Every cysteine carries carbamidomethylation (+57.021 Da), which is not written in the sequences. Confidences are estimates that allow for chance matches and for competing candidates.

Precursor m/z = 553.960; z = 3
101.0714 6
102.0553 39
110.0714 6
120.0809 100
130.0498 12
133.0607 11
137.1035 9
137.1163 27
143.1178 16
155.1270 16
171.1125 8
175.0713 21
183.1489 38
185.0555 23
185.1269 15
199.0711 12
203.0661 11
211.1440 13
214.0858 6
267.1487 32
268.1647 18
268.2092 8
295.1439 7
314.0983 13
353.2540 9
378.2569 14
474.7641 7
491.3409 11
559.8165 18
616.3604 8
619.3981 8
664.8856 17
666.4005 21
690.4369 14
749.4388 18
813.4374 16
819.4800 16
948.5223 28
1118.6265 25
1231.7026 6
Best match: DSEPLGIEEAQIGK[+8.0142]R[+10.0083]
Posterior probability: 0.99
Modified residues: a heavy SILAC label on K14 and a heavy SILAC label on R15; Formula: C57[13C]12H116N14[15N]6O26; Calculated mass: 1658.8594 Da; Explained intensity: 45%; Cleavages seen: 11 of 14; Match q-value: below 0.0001; Taxon: Homo sapiens; Order taken from the database: D1-S2, G6-I7, G13-K14
Identified fragments:
- 101.07: imm. Q
- 102.06: imm. E
- 175.07: a2
- 185.06: b2-H2O
- 185.13: y1
- 203.07: b2
- 268.16: int(PLG)
- 314.10: b3-H2O
- 378.26: y3
- 474.76: y8++
- 491.34: y4
- 559.82: y10++
- 616.36: y11++
- 619.40: y5
- 664.89: y12++
- 690.44: y6
- 819.48: y7
- 948.52: y8
- 1118.63: y10
- 1231.70: y11

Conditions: Species: Homo sapiens. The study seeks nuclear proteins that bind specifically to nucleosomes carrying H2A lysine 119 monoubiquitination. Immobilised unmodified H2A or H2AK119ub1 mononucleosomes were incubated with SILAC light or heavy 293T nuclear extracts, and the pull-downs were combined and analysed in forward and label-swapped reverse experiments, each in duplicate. Sample details: strain: HEK293T; material: nuclear extract pull-down; extract: mononucleosome pull-down, in-gel digest; bait: H2AK119ub1 mononucleosome and unmodified H2A mononucleosome mixed. Digestion was done with trypsin. The peptide ions were fragmented by HCD; the mass spectrometer was Q Exactive.